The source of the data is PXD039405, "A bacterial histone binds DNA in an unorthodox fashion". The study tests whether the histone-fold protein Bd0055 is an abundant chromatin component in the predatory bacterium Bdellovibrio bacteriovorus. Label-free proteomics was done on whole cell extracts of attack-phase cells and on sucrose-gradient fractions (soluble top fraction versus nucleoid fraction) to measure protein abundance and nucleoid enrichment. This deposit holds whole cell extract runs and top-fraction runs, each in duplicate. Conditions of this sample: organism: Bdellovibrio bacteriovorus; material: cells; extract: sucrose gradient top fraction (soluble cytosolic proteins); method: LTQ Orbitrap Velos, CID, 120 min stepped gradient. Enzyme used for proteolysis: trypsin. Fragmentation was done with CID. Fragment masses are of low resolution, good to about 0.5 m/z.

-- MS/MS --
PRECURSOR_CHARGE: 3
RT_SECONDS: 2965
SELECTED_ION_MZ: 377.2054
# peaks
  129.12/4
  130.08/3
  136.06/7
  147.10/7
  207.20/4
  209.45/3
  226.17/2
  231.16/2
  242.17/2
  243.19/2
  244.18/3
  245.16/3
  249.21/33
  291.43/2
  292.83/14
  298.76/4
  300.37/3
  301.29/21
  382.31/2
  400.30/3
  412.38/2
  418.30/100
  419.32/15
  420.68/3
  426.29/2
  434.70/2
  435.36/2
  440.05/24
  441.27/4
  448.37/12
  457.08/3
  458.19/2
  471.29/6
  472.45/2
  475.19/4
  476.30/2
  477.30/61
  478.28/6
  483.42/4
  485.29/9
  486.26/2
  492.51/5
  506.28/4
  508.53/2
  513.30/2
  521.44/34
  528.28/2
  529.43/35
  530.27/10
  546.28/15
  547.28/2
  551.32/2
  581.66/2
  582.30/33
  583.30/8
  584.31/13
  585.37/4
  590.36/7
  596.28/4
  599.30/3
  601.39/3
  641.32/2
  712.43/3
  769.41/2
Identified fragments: 129.12 y_1-H2O; 136.06 imm. Y; 147.10 y_1; 207.20 a_2; 292.83 b_5^2; 418.30 y_4; 419.32 y_4+i; 434.70 b_8^2; 448.37 y_8^2; 471.29 b_4; 472.45 b_4+i; 529.43 y_9^2; 546.28 y_5; 547.28 y_5+i; 584.31 b_5; 585.37 b_5+i; 712.43 b_6; 769.41 b_7
Leading candidate: AYHVLQGVDK 99%
Chemical formula: C51H80N14O15
Calculated monoisotopic mass: 1128.5928 Da
Error: +1.4 ppm
Intensity explained: 42%
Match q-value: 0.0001
From protein: NADH-quinone oxidoreductase subunit B (nuoB, Q6MIR4)
Observed mass: 1128.594 Da
Residues the ladder does not order: H3-V4